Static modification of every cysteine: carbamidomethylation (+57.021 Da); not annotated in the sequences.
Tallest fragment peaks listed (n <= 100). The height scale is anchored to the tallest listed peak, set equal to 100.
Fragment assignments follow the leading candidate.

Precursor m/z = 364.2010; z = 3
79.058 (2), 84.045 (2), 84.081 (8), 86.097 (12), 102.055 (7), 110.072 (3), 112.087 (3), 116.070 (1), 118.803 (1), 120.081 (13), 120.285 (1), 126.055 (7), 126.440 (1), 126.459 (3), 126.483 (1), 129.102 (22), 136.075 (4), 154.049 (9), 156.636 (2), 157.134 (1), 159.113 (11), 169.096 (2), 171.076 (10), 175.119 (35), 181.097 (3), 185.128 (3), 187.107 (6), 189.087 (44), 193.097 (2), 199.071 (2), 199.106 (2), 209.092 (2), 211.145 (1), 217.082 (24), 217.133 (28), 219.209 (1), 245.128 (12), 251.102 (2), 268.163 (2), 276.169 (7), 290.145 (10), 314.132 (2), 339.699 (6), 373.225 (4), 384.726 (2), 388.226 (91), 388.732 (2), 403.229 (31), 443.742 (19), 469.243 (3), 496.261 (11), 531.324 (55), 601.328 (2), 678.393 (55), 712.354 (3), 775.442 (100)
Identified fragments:
- 175.119: y1
- 290.145: y2
- 403.229: y3
- 531.324: y4
- 678.393: y5
- 339.699: y5(2+)
- 775.442: y6
- 388.226: y6(2+)
- 496.261: y8(2+)
- 187.107: b2
- 443.742: y7-H2O(2+)
- 169.096: b2-H2O
- 159.113: a2
- 189.087: int. SE-CO
- 199.071: int. SE-H2O
- 217.082: int. SE
- 217.133: int. PF-CO
- 245.128: int. PF
- 276.169: int. FK
- 314.132: int. SEP
- 373.225: int. PFK
- 601.328: int. PFKLD
- 84.045: E-H2O immonium
- 84.081: K-NH3 immonium
- 86.097: L/I immonium
- 102.055: E immonium
- 112.087: R-NH3 immonium
- 120.081: F immonium
First choice: VSEPFKLDR
Est. probability: 99%
Modifications: none; Chemical formula: C49H79N13O15; Monoisotopic mass: 1089.5819 Da; Error: -0.6 ppm; Bonds covered: 8 of 8; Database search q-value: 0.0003; From protein: Uncharacterized protein (SMACR_04992, A0A8S8ZZE8); Position in protein: 65-73; Species: Sordaria macrospora; Neutral mass: 1089.581 Da; Residues whose order the peaks leave open: none

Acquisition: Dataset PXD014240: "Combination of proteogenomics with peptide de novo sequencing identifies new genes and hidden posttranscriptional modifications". The sample material stems from Sordaria macrospora. Recorded for this sample: strain: R19027 (wild type); genotype: wild type; genome: PRJNA391581; material: mycelium; time: 7 days; medium: BMM liquid medium; method: trypsin digestion, pH 8. The enzyme used for digestion was trypsin.